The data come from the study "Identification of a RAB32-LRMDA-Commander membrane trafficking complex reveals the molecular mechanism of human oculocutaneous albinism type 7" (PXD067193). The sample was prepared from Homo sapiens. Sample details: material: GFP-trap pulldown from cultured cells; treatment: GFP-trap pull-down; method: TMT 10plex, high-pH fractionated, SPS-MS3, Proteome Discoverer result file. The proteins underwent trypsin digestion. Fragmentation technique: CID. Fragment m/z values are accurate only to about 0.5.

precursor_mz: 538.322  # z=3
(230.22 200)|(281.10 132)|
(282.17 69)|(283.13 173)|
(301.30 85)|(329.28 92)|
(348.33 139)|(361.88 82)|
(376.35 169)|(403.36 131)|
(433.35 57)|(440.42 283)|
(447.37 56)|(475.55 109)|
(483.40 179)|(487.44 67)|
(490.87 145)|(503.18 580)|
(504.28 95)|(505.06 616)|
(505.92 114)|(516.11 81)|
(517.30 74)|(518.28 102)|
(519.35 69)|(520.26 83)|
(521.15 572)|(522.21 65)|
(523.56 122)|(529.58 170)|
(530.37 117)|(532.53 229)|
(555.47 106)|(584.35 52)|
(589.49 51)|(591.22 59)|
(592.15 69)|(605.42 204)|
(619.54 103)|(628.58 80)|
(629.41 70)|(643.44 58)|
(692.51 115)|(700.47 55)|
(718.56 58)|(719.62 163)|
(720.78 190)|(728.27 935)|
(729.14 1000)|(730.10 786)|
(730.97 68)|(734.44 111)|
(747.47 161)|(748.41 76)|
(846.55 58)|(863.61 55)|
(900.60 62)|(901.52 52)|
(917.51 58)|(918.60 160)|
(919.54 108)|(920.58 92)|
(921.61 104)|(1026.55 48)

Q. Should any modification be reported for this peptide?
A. Yes. Modification entry: a TMT 6/10/11-plex tag on the N-terminus, a TMT 6/10/11-plex tag on K1 and a TMT 6/10/11-plex tag on K7.

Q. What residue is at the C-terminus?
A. K, lysine.

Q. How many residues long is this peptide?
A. Residue count: 7.

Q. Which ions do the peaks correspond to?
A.
376.35 → y1 +K(+229.16)
605.42 → y3 +TQ
734.44 → y4 +E
863.61 → y5 +E
1026.55 → y6 +Y
440.42 → b3^2+ +(+229.16)-K(+229.16)YE
505.06 → b4^2+ +E
555.47 → b5^2+ +T
619.54 → b6^2+ +Q
532.53 → p-H2O^3+

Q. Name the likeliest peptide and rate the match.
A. (+229.16)-K(+229.16)YEETQK(+229.16) (prob. 99%)